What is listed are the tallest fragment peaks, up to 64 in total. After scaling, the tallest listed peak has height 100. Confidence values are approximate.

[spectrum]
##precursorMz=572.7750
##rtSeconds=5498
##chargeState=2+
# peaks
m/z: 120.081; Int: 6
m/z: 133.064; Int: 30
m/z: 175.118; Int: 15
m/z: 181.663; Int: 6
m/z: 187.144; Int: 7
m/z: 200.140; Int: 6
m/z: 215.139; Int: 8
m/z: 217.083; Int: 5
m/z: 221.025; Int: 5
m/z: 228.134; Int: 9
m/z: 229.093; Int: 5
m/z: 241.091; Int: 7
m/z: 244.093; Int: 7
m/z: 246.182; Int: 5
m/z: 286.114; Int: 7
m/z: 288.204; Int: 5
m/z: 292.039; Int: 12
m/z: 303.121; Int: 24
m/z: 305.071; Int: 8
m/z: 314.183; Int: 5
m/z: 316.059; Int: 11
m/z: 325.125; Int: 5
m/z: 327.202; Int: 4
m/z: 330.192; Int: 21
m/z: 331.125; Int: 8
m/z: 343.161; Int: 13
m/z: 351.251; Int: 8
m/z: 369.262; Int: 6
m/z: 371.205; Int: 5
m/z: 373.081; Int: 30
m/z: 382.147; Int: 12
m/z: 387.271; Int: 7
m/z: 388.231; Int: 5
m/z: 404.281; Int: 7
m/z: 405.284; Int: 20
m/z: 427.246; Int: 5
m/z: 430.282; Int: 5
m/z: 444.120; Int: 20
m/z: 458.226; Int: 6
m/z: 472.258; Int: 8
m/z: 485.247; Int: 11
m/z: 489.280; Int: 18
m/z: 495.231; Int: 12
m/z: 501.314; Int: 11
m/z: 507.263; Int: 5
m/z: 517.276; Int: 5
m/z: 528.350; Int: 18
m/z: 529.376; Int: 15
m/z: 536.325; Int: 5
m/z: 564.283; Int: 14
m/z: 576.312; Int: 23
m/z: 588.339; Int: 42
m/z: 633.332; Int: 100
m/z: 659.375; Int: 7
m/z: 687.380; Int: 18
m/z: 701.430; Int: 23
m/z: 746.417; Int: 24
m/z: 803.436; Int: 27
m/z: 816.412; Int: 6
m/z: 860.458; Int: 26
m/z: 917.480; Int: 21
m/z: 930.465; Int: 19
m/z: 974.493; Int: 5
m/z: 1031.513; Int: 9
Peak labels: {"175.12": "y1", "288.20": "y2", "430.28": "y4", "501.31": "y5", "588.34": "y6", "701.43": "y7", "316.06": "b3", "373.08": "b4", "444.12": "b5"}
Peptide matches:
1. C[Pyro-carbamidomethyl]DGGALSAAALR (confidence 70%)
Neutral mass: 1143.535 Da

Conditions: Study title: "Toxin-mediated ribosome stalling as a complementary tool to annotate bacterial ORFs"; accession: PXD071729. The sample under study is from Mycobacterium tuberculosis H37Rv. Enzyme: trypsin. The instrument was Orbitrap Eclipse.